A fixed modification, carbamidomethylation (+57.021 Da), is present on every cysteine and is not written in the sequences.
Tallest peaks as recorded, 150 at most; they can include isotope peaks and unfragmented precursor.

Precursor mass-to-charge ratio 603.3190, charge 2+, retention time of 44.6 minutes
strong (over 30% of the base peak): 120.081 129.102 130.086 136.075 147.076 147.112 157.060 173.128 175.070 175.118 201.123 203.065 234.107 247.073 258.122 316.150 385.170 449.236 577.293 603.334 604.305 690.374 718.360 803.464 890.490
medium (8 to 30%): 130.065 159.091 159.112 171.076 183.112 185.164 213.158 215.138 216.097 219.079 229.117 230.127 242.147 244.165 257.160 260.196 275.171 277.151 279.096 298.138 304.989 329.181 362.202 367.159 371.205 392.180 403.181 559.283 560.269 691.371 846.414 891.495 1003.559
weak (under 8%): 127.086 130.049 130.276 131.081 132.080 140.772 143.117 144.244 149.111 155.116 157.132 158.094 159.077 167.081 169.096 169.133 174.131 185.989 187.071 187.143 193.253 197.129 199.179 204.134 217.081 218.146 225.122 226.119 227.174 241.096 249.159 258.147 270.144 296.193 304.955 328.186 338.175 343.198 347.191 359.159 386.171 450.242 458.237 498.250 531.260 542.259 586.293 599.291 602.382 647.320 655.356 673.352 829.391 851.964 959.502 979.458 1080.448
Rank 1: SDLSILQSSQK
Match confidence: 0.99
Mods: none | Calculated mass: 1204.6299 Da | Mass error: -5.4 ppm | Backbone bonds with an ion: 9 of 10 | From protein: U3 small nucleolar RNA-associated protein 14 homolog B (Utp14b, Q6EJB6) | Taxon: Mus musculus
Explained peaks: 690.374: y(6)+ | 129.102: y(1)-H2O+ | 890.490: y(8)+ | 203.065: b(2)+ | 147.112: y(1)+ | 385.170: b(4)-H2O+ | 130.086: y(1)-NH3+ | 449.236: y(4)+ | 577.293: y(5)+ | 803.464: y(7)+ | 316.150: b(3)+ | 175.070: a(2)+ | 891.495: y(8)+ isotope | 691.371: y(6)+ isotope | 560.269: y(5)-NH3+ | 362.202: y(3)+ | 403.181: b(4)+ | 298.138: b(3)-H2O+ | 275.171: y(2)+ | 559.283: y(5)-H2O+ | 329.181: int(LQS) | 1003.559: y(9)+ | 257.160: y(2)-H2O+ | 498.250: b(5)-H2O+ | 386.171: b(4)-H2O+ isotope | 450.242: y(4)+ isotope | 258.147: y(2)-NH3+ | 673.352: y(6)-NH3+

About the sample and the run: The origin of the sample is Mus musculus. For digestion, trypsin was used. The measurements used Q Exactive HF as the mass spectrometer and HCD for fragmentation.